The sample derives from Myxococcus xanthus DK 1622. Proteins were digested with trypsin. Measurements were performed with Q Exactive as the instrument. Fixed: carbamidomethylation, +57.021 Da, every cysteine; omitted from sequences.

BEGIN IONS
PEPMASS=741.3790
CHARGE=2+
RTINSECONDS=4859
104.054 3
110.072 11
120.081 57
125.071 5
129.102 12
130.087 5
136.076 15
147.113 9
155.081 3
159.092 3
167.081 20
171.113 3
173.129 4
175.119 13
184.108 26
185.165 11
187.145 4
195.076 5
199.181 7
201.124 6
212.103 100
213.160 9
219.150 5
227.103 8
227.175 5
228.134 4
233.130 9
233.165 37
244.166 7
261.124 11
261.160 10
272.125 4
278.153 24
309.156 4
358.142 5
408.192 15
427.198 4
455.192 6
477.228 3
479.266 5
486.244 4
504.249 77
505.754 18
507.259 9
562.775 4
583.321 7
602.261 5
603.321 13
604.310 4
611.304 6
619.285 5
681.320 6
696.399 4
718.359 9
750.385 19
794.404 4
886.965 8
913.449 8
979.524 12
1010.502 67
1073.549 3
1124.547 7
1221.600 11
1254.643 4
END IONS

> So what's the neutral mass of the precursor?
Neutral mass: 1480.743 Da; formula: (m/z − 1.00728) × 2.

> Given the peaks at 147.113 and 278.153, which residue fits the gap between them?
Taking the difference yields 131.040, in agreement with methionine (M), residue mass 131.040.

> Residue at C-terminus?
K (lysine).

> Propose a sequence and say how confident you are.
FLPNPYFVPEMK
Estimated probability: 99%
Close rivals: n/a

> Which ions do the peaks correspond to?
104.054 [Imm-M], 120.081 [Imm-F], 129.102 [y1-H2O], 130.087 [y1-NH3], 136.076 [Imm-Y], 147.113 [y1], 184.108 [internal-PN-CO], 212.103 [internal-PN], 227.103 [internal-PE], 233.165 [a2], 261.124 [y2-NH3], 261.160 [b2], 278.153 [y2], 309.156 [internal-PNP], 358.142 [internal-PEM], 408.192 [internal-PYF], 504.249 [y4], 505.754 [y8++], 507.259 [internal-PYFV], 562.775 [y9++], 603.321 [y5], 604.310 [internal-PYFVP], 611.304 [y10++], 619.285 [internal-PNPYF], 718.359 [internal-PNPYFV], 750.385 [y6], 913.449 [y7], 1010.502 [y8], 1124.547 [y9], 1221.600 [y10]

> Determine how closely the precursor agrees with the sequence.
The mass error is +0.7 ppm, as the calculated m/z is 741.3785.

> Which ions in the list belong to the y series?
y1, y2, y4, y5, y6, y7, y8, y9 and y10.